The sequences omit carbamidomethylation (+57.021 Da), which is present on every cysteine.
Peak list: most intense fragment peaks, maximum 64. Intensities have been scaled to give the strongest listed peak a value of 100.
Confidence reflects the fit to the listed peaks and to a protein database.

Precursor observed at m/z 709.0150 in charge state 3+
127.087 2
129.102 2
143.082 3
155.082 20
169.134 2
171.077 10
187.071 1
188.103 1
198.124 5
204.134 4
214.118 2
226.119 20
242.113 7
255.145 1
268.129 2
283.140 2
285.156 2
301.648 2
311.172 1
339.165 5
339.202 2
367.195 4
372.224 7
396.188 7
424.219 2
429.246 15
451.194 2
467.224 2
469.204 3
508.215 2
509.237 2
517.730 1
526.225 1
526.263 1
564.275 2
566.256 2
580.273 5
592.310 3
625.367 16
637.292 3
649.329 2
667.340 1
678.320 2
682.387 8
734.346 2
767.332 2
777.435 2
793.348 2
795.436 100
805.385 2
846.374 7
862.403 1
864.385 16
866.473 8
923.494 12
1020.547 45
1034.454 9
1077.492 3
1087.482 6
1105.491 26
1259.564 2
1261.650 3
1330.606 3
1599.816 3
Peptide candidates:
- GEGGPAGPP(ox)GAP(ox)GAPGAP(ox)GPVGPAGK	0.70
- something unlisted	0.30
Measured neutral mass: 2124.023 Da
Marked peaks: [(795.436, "y9"), (1020.547, "y12"), (1105.491, "b14"), (155.082, "int(GP)"), (226.119, "int(GPA)"), (625.367, "y7"), (864.385, "b11"), (429.246, "y5"), (923.494, "y11"), (171.077, "int(P(ox)G)"), (1034.454, "b13"), (682.387, "y8"), (866.473, "y10"), (846.374, "b11-18"), (242.113, "int(P(ox)GA)"), (396.188, "int(P(ox)GAPG)"), (372.224, "y4"), (1087.482, "b14-18"), (339.165, "int(AGPP(ox))"), (367.195, "int(P(ox)GPV)"), (204.134, "y2"), (1261.650, "y15"), (1330.606, "b17"), (1599.816, "y19"), (143.082, "int(P(ox)G-28)"), (1077.492, "a14"), (469.204, "b6"), (793.348, "b10"), (467.224, "int(P(ox)GAPGA)"), (127.087, "int(GP-28)"), (509.237, "int(PP(ox)GAP(ox)G)"), (508.215, "b7-18"), (1259.564, "b16"), (451.194, "b6-18"), (283.140, "int(GGPA)"), (268.129, "int(GPP(ox))"), (129.102, "y1-18"), (424.219, "int(P(ox)GPVG)"), (526.225, "b7"), (311.172, "int(GPVG)"), (187.071, "b2")]

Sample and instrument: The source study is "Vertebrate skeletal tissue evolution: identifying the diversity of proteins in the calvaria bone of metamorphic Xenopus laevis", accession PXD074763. Organism: Xenopus laevis. Enzyme used for proteolysis: trypsin. Run on Q Exactive HF-X. The peak lists were processed by MaxQuant, which moves fragments of known charge to their 1+ m/z.